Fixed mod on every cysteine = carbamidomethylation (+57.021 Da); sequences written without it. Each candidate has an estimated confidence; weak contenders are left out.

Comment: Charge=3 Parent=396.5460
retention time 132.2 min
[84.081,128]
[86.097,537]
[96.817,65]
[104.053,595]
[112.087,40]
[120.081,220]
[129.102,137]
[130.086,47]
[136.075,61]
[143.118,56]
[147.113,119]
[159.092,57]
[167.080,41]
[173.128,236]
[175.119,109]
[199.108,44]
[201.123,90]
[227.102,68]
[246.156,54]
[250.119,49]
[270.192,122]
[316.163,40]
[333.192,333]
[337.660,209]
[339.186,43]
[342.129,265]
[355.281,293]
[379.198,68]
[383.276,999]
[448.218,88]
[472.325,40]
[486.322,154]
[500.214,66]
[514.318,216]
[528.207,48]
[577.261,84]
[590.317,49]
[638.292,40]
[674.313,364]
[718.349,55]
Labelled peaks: 147.113 is y1+ +K, 333.192 is y2+ +W, 448.218 is y3+ +D, 577.261 is y4+ +E, 674.313 is y5+ +P, 337.660 is y5++, 270.192 is b2+ +RL, 383.276 is b3+ +L, 514.318 is b4+ +M, 129.102 is y1-H2O+, 130.086 is y1-NH3+, 316.163 is y2-NH3+, 355.281 is a3+, 486.322 is a4+, 199.108 is PE-CO internal, 227.102 is PE internal, 342.129 is PED internal, 528.207 is PEDW internal, 84.081 is imm K-NH3, 86.097 is imm L/I, 104.053 is imm M, 112.087 is imm R-NH3, 159.092 is imm W
Proposed peptide: RLLMPEDWK
Estimated probability: 99%
Chemical formula: C54H86N14O14S; Precursor mass error: -0.6 ppm; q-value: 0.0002; Observed mass: 1186.616 Da

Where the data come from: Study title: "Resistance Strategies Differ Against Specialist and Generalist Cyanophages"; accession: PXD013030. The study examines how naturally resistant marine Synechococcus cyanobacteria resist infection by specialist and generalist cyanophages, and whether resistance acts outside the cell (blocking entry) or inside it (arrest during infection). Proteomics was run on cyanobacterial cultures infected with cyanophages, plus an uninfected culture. Sample conditions: organism: Synechococcus; treatment: uninfected. The digesting enzyme was trypsin. Instrument: Q Exactive, HCD.